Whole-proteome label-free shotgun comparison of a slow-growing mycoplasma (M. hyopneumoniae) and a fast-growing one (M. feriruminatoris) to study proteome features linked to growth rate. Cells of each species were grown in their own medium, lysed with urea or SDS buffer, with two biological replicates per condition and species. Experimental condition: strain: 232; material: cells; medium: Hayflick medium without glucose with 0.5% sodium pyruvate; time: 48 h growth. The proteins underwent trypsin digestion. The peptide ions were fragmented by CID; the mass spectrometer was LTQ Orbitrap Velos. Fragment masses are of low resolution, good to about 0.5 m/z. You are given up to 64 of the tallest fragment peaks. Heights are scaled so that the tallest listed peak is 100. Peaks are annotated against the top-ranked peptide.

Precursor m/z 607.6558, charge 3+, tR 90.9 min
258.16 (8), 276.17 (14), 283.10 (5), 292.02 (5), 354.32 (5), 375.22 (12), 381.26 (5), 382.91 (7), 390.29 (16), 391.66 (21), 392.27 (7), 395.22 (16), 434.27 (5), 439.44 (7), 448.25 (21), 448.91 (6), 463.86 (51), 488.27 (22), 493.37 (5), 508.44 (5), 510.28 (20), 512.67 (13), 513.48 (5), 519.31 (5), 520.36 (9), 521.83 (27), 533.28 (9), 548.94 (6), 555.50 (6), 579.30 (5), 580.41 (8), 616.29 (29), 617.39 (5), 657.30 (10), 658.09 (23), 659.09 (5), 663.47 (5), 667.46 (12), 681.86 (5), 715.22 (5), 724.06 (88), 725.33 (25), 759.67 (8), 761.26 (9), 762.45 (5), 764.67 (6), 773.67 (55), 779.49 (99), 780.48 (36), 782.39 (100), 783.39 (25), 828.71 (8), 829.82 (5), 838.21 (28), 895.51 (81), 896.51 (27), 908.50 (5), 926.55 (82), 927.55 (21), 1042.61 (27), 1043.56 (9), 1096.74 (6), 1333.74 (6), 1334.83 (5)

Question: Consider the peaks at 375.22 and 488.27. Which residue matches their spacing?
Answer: The spacing comes out at 113.05. That corresponds to leucine or isoleucine (L/I), residue mass 113.08.

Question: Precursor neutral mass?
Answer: Take the m/z, subtract 1.00728, multiply what remains by 3, and you get 1819.946 Da.

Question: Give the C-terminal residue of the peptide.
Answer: Lysine, symbol K.

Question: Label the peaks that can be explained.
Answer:
y2 +EK 276.17
y3 +V 375.22
y4 +L 488.27
y5 +Q 616.29
y6 +Y 779.49
y6^2 390.29
y7 +F 926.55
y7^2 463.86
y8^2 +L 520.36
y9 +G 1096.74
y9^2 548.94
b3 +(-17.03)-QRI 381.26
b4 +E 510.28
b6 +SQ 725.33
b7 +G 782.39
b7^2 391.66
b8 +L 895.51
b8^2 448.25
b9 +F 1042.61
b9^2 521.83
b11 +YQ 1333.74
b11^2 667.46
b12^2 +L 724.06
b13^2 +V 773.67
b14^2 +E 838.21
y2-18 258.16
y7-18 908.50
b5-18 579.30
y5 iso1 617.39
y6 iso1 780.48
b7 iso1 783.39
b8 iso1 896.51
y7 iso1 927.55
b9 iso1 1043.56
b11 iso1 1334.83

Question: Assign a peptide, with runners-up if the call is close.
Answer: (-17.03)-QRIESQGLFYQLVEK
Estimated confidence: near certain

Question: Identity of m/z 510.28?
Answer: The peak at m/z 510.28 is assigned to b4, which represents the first 4 residues (QRIE), charge 1+.

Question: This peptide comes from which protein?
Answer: transketolase (tktA, Q600M4, Mesomycoplasma hyopneumoniae), residues 200 to 214.

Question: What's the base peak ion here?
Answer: That's b7 at m/z 782.39, in other words the first 7 residues (QRIESQG), charge 1+.

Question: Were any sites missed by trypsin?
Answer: Yes, 1; the enzyme did not cut after R2.